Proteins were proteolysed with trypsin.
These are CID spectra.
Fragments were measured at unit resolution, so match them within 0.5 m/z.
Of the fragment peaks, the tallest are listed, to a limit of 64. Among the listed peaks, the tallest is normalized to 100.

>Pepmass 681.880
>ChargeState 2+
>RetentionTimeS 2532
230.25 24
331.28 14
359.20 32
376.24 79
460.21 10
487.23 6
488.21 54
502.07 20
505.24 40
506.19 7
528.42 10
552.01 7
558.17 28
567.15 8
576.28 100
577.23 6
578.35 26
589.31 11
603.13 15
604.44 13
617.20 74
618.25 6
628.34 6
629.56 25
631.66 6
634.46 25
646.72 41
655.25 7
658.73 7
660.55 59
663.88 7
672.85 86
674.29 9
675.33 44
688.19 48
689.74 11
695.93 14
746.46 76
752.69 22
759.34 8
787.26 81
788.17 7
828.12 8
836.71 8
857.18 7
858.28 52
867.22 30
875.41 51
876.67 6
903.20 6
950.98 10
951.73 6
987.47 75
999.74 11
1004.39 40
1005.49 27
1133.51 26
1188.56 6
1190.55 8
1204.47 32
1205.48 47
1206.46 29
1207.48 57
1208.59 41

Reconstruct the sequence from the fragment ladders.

Precursor record: m/z 681.880 | charge 2+ | neutral mass 1361.745 Da.

We read the y series from the C-terminus, starting from water plus a proton (19.018):
y1 376.24: +357.22 = K(+229.16)
y2 505.24: +129.00 = E
y3 576.28: +71.04 = A
y4 675.33: +99.05 = V
y5 746.46: +71.13 = A
y6 875.41: +128.95 = E
y7 1004.39: +128.98 = E
From the last y ion to the whole peptide (MH+): 358.36 = E with the terminal +229.16

b ladder (N-terminus first), start = proton (1.007):
b1 359.20: +358.19 = E with the terminal +229.16
b2 488.21: +129.01 = E
b3 617.20: +128.99 = E
b4 688.19: +70.99 = A
b5 787.26: +99.07 = V
b6 858.28: +71.02 = A
b7 987.47: +129.19 = E
Difference between MH+ less water and the last b ion: 357.27 = K(+229.16)

matched_peptide = (+229.16)-EEEAVAEK(+229.16); calculated_mass = 1361.744 Da.

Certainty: near certain, 99%
Explained peaks:
* 376.24 = y1+
* 505.24 = y2+
* 576.28 = y3+
* 675.33 = y4+
* 746.46 = y5+
* 875.41 = y6+
* 1004.39 = y7+
* 359.20 = b1+
* 488.21 = b2+
* 617.20 = b3+
* 688.19 = b4+
* 787.26 = b5+
* 858.28 = b6+
* 987.47 = b7+
* 487.23 = y2-H2O+
* 558.17 = y3-H2O+
* 331.28 = a1+
* 460.21 = a2+
* 589.31 = a3+
* 759.34 = a5+
* 672.85 = precursor-H2O++
* 506.19 = y2+ isotope
* 577.23 = y3+ isotope
* 618.25 = b3+ isotope
* 788.17 = b5+ isotope
* 1005.49 = y7+ isotope